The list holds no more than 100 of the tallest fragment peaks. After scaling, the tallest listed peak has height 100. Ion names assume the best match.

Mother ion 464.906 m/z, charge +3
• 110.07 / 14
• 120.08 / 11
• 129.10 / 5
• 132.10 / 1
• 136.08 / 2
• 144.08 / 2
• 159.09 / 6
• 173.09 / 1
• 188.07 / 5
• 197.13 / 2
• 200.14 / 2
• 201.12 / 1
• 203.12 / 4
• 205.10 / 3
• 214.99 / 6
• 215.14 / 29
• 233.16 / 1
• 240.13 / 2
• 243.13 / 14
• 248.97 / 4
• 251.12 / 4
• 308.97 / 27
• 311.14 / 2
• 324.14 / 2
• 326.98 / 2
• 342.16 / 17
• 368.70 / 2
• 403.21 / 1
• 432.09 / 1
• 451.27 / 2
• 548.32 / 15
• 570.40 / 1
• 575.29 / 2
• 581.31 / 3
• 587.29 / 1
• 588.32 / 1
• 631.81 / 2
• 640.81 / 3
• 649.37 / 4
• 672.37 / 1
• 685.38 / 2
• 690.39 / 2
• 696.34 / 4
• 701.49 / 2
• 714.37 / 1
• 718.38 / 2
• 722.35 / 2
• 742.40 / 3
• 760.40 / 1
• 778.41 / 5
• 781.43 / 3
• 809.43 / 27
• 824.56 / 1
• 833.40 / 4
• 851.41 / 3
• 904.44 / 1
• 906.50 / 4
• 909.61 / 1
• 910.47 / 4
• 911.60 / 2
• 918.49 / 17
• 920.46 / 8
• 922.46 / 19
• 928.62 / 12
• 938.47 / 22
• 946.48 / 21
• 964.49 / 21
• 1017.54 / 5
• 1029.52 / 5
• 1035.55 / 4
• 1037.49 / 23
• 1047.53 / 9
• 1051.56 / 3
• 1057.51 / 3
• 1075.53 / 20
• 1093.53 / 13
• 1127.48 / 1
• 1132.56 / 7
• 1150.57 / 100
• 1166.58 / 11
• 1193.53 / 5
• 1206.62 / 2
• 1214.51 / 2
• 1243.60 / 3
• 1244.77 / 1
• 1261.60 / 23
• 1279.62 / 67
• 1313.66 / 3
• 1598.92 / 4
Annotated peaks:
205.10	y1 +W
342.16	y2 +H
722.35	y5 +RSH
922.46	y7 +SI
1037.49	y8 +D
1150.57	y9 +L
1279.62	y10 +E
243.13	b2 +LE
1051.56	b9
324.14	y2-18
1132.56	y9-18
1261.60	y10-18
215.14	a2
201.12	int. SI
110.07	imm(H)
159.09	imm(W)
Assignment: LELDSIRSHHW (99%)
Mods: none
Elemental formula: C62H93N19O18
Matched intensity: 46%
Bond coverage: 7 of 10
Protein: ADP-ribosylation factor-like protein 2 (ARL2, P36404)

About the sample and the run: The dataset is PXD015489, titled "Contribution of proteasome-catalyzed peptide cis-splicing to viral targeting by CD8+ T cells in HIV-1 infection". The analysed material came from Homo sapiens. Conditions of this sample: strain: C8166; material: T cell line cells; treatment: uninfected; extract: HLA class I-bound peptides (W6/32 immunoprecipitation). The experiment did not involve protease digestion of the sample. Acquisition was done on Orbitrap Fusion Lumos.